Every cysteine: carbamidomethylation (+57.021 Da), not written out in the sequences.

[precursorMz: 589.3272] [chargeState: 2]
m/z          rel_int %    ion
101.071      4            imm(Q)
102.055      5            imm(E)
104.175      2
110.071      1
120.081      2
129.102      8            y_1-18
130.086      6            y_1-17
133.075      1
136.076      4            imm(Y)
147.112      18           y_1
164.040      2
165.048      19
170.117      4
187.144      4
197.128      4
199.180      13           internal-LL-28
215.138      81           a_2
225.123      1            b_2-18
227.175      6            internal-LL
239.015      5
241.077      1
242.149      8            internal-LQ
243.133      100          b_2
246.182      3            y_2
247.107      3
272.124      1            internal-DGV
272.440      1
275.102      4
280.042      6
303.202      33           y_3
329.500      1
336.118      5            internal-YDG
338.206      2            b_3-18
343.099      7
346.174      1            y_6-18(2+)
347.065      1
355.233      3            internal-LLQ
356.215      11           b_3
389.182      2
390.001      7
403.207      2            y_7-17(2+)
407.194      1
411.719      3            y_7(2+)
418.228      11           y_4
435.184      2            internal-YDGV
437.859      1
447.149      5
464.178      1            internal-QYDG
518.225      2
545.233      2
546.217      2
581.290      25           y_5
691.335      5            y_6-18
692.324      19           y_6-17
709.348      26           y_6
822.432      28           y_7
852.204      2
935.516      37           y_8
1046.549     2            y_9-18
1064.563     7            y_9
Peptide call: LELLQYDGVK (0.99)
Mods: none
Elemental formula: C54H88N12O17
Share of listed intensity explained: 84%
Protein match: Cytochrome b5 heme-binding domain-containing protein (DASC09_019040, A0AAV5QIX3)
Residues: 25-34
Neutral mass: 1176.640 Da

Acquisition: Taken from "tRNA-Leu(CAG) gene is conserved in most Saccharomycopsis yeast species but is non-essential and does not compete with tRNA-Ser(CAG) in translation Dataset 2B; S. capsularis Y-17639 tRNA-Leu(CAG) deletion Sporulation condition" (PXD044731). The specimen is from Saccharomycopsis capsularis. Conditions of this sample: strain: NRRL Y-17639; genotype: tRNA-Leu(CAG) deletion; material: cells; treatment: sporulation condition; medium: YM agar; time: 24 days at 25 °C. The protease used was trypsin. MS/MS acquired on Q Exactive. Peaks come from MaxQuant's processed lists, in which most multiply charged fragments are given as 1+.